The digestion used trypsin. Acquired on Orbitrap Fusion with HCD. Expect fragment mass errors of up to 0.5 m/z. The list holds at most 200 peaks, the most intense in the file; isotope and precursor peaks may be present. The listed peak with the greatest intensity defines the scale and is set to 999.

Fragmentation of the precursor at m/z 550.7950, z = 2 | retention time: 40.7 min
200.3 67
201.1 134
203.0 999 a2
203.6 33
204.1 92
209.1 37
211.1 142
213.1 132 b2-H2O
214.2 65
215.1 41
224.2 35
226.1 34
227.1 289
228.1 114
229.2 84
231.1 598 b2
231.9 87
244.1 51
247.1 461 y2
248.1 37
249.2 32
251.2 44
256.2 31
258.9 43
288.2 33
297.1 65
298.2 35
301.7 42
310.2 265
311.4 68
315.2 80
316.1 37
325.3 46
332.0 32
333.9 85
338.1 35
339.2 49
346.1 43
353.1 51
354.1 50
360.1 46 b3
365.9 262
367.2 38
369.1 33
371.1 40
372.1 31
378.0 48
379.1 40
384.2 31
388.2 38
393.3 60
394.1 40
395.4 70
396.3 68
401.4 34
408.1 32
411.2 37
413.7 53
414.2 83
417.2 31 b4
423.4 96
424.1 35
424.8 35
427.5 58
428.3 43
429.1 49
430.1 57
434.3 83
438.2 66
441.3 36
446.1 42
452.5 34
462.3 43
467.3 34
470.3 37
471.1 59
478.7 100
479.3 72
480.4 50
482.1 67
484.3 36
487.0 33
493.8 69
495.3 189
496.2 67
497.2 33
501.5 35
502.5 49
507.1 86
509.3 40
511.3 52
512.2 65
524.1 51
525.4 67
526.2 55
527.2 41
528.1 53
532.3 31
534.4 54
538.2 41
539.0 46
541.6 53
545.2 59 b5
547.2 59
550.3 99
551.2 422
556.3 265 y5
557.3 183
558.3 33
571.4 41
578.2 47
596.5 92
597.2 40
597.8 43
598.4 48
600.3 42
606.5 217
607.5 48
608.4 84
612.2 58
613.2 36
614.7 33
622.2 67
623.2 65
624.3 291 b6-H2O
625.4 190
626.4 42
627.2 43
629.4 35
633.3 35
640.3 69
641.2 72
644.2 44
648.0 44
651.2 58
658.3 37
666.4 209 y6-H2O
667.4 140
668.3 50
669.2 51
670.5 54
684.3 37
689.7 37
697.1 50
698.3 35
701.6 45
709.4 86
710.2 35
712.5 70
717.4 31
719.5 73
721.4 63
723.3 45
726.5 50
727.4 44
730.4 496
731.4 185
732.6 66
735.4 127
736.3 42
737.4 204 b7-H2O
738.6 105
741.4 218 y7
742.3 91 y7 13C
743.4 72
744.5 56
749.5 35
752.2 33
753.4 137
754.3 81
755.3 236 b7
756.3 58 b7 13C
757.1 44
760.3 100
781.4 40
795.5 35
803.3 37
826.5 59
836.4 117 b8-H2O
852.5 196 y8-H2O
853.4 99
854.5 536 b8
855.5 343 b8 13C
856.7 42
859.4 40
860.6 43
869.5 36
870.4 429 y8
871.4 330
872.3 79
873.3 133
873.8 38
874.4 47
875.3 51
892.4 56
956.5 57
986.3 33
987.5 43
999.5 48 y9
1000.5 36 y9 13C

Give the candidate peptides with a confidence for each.
TEEGKPLVLD
Match probability: 0.98

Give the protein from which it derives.
Aspartate aminotransferase, cytoplasmic isozyme 1 (ASP2, P46645), residues 41 to 50 (other genes whose proteins hold it: 6).

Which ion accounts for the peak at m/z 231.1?
What appears at m/z 231.1 is b2, namely the first 2 residues (TE), charge 1+.

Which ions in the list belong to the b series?
b2, b3, b4, b5, b7 and b8.

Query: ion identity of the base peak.
The peak at m/z 203.0 comes from a2, that is, the first 2 residues (TE), charge 1+, minus CO.